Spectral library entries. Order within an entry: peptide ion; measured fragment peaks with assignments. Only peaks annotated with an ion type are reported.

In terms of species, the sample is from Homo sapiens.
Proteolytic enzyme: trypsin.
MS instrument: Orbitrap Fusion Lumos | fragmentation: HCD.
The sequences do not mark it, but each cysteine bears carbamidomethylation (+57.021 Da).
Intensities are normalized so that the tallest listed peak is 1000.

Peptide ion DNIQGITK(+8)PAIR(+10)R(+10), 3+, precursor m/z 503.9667
185.127/109 (y1)
187.144/126 (IT-CO internal)
202.082/56 (a2)
212.066/67 (b2-H2O)
213.050/59 (b2-NH3)
215.139/41 (IT internal)
230.077/544 (b2)
238.164/43 (TK(+8) internal)
242.150/35 (IQ internal)
299.172/22 (IQG internal)
315.166/33 (a3)
316.709/65 (y5^2)
326.135/28 (b3-NH3)
343.161/96 (b3)
384.765/32 (y6^2)
427.611/29 (y11^3)
435.288/145 (y7^2)
491.830/75 (y8^2)
498.293/53 (precursor-NH3^3)
511.332/63 (y9-H2O^2)
520.341/1000 (y9^2)
575.362/214 (y10-H2O^2)
575.858/413 (y10-NH3^2)
584.371/966 (y10^2)
631.901/29 (y11-H2O^2)
632.411/138 (y5)
640.913/346 (y11^2)
869.568/23 (y7)
Est. probability: 0.99

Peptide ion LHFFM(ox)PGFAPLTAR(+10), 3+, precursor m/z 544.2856
120.081/820 (imm(F))
185.127/124 (y1)
284.178/196 (y5^2)
346.666/154 (b5^2)
357.214/138 (y3)
423.702/168 (b7^2)
470.302/109 (y4)
567.350/1000 (y5)
638.387/355 (y6)
692.327/480 (b5)
785.456/395 (y7)
842.472/122 (y8)
846.402/154 (b7)
993.458/107 (b8)
Est. probability: 0.95

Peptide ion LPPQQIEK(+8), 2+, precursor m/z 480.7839
137.116/135 (y1-H2O)
155.127/117 (y1)
183.149/296 (a2)
211.144/117 (b2)
354.178/150 (PQQ internal)
375.717/153 (y6^2)
424.243/865 (y7^2)
467.262/87 (PQQI internal)
525.314/81 (y4)
596.305/68 (PQQIE internal)
636.349/154 (y5-NH3)
693.360/85 (PPQQIE internal)
732.411/124 (y6-H2O)
750.426/1000 (y6)
Est. probability: 0.95